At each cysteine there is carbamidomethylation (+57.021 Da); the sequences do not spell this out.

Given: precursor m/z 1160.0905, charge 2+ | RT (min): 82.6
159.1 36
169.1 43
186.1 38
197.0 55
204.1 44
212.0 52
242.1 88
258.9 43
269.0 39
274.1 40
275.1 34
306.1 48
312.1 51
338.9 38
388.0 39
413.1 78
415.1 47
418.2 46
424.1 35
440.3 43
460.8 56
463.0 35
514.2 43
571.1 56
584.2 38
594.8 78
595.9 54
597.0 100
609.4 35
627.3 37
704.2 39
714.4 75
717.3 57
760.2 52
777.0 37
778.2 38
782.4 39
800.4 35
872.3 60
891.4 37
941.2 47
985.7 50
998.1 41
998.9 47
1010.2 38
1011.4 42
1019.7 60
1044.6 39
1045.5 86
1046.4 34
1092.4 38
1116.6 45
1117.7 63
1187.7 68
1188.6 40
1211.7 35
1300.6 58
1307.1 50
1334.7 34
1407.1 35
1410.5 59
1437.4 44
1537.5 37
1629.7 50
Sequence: LTAEFEEAQLAASQLQAELEK
Match probability: 90%
Could also be: none found
Modifications: none
Formula: C101H163N25O37
Calculated monoisotopic mass: 2318.1642 Da
Error: +1.0 ppm
Share of listed intensity explained: 17%
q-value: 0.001
Measured neutral mass: 2318.166 Da
Order not fixed by the main ion series: L1-E4, F5-A8, S13-L15, Q16-K21
Peak assignments:
159.1 36 ?
169.1 43 ?
186.1 38 ?
197.0 55 b2-H2O+
204.1 44 ?
212.0 52 ?
242.1 88 ?
258.9 43 ?
269.0 39 ?
274.1 40 ?
275.1 34 ?
306.1 48 ?
312.1 51 ?
338.9 38 ?
388.0 39 ?
413.1 78 ?
415.1 47 b4+
418.2 46 ?
424.1 35 ?
440.3 43 ?
460.8 56 ?
463.0 35 ?
514.2 43 ?
571.1 56 ?
584.2 38 ?
594.8 78 ?
595.9 54 ?
597.0 100 ?
609.4 35 ?
627.3 37 ?
704.2 39 ?
714.4 75 ?
717.3 57 y6+
760.2 52 ?
777.0 37 ?
778.2 38 ?
782.4 39 ?
800.4 35 ?
872.3 60 ?
891.4 37 b8+
941.2 47 ?
985.7 50 ?
998.1 41 ?
998.9 47 ?
1010.2 38 ?
1011.4 42 ?
1019.7 60 ?
1044.6 39 ?
1045.5 86 y9+
1046.4 34 y9+ iso1
1092.4 38 ?
1116.6 45 y10+
1117.7 63 ?
1187.7 68 y11+
1188.6 40 y11+ iso1
1211.7 35 ?
1300.6 58 y12+
1307.1 50 ?
1334.7 34 ?
1407.1 35 ?
1410.5 59 ?
1437.4 44 ?
1537.5 37 ?
1629.7 50 ?

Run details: Digestion was done with trypsin. Dissociation method: HCD. Fragment m/z values are accurate only to about 0.5.